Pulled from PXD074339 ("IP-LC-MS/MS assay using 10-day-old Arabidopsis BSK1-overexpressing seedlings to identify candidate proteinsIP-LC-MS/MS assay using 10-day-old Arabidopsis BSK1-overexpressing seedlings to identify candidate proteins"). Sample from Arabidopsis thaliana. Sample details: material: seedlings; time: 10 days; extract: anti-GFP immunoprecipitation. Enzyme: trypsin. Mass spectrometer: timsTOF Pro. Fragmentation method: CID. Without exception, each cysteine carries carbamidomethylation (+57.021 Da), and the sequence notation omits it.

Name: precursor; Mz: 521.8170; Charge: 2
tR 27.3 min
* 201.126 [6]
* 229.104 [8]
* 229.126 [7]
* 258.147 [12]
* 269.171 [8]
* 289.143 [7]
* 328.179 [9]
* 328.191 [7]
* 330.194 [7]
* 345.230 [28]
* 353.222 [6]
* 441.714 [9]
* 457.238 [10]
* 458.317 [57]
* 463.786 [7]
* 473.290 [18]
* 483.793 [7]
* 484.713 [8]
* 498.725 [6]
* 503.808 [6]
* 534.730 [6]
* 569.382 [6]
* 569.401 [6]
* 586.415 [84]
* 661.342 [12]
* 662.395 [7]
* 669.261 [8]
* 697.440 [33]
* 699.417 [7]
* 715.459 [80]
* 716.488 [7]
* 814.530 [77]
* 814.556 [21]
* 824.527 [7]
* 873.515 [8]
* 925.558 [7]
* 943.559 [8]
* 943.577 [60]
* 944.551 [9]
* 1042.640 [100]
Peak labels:
| m/z | ion |
|---|---|
| 1042.640 | precursor |
| 586.415 | y(5) |
| 715.459 | y(6) |
| 814.530 | y(7) |
| 943.577 | y(8) |
| 458.317 | y(4) |
| 345.230 | y(3) |
| 258.147 | EK internal |
| 457.238 | b(4) |
| 229.126 | b(2) |
| 925.558 | y(8)-18 |
| 328.191 | b(3) |
| 569.382 | y(5)-17 |
| 201.126 | a(2) |
Match: VEVEKIIGR (0.99)
Molecular formula: C46H83N13O14
Calculated monoisotopic mass: 1041.6182 Da
Precursor mass error: +1.2 ppm
Intensity explained: 69%
Neutral mass: 1041.619 Da